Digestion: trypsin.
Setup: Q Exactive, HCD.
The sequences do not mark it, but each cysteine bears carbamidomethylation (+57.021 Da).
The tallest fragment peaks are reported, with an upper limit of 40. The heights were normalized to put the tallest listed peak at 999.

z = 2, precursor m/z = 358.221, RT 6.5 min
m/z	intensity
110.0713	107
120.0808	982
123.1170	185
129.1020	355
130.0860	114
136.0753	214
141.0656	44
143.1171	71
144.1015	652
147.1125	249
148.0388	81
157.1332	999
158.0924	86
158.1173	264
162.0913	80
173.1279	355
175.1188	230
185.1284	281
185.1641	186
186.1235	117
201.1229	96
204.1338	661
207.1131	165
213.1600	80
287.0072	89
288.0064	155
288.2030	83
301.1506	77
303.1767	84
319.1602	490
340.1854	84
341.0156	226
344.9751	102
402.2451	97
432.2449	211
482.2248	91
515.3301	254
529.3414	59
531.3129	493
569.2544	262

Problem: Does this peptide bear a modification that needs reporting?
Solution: No modifications to list.

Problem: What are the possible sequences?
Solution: AIVIDGK (prob. 0.98)

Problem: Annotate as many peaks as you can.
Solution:
129.1020 → y1-H2O
130.0860 → y1-NH3
147.1125 → y1
157.1332 → a2
185.1284 → b2
186.1235 → y2-H2O
204.1338 → y2
301.1506 → y3-H2O
319.1602 → y3
432.2449 → y4
531.3129 → y5

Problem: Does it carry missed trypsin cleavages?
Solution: None present.

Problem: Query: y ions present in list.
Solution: y1, y2, y3, y4 and y5.